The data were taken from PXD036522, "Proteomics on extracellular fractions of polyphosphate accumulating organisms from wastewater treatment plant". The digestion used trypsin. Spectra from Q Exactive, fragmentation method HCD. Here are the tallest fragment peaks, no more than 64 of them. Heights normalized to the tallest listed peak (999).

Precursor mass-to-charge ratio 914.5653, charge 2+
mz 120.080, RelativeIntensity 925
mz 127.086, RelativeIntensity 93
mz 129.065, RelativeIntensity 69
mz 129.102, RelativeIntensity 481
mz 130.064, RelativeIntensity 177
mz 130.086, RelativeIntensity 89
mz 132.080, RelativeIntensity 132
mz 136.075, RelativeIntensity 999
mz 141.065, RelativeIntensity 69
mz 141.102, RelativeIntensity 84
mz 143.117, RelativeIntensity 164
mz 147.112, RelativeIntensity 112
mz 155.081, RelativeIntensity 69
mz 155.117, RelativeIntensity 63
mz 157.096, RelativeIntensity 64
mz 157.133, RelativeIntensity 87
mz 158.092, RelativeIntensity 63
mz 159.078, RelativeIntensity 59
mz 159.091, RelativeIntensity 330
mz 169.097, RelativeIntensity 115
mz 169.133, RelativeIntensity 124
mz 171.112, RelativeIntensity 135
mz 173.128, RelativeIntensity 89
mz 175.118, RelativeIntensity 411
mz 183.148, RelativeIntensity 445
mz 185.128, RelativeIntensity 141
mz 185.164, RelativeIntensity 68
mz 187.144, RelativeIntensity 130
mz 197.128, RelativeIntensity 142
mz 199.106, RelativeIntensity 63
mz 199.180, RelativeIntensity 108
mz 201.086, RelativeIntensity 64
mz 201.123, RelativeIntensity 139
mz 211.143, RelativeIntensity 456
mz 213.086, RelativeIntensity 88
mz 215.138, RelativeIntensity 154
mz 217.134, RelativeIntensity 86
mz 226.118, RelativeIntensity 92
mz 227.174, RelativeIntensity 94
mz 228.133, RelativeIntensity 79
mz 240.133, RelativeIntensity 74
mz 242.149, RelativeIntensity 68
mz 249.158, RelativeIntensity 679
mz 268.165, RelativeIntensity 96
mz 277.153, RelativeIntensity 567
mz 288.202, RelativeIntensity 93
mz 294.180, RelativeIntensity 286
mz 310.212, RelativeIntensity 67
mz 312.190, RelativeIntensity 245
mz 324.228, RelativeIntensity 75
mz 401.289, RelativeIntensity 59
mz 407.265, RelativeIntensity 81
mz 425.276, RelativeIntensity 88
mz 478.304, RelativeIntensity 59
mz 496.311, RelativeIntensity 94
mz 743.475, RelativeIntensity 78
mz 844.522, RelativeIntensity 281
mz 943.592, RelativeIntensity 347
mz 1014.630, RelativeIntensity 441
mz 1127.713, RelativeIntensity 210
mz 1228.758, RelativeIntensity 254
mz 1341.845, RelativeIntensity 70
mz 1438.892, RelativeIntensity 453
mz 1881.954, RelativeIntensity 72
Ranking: {"LYLPLTLAVTQTLLIR": "50%", "IYLPLTLAVTQTLLIR": "50%"}
Assigned peaks (best match): y1 175.118 | y2 288.202 | y3 401.289 | y6 743.475 | y7 844.522 | y8 943.592 | y9 1014.630 | y10 1127.713 | y11 1228.758 | y12 1341.845 | y13 1438.892 | b2 277.153 | y1-17 158.092 | a2 249.158 | int AV-28 143.117 | int LA-28 157.133 | int AV 171.112 | int VT-28 173.128 | int LP-28 183.148 | int LA 185.128 | int LT-28 187.144 | int LT-18 197.128 | int LL-28 199.180 | int VT 201.123 | int LP 211.143 | int LT 215.138 | int LL 227.174 | int PLT-18 294.180 | int PLT 312.190 | int LPL 324.228 | int LPLT 425.276 | int PLTLA 496.311 | immonium Y 136.075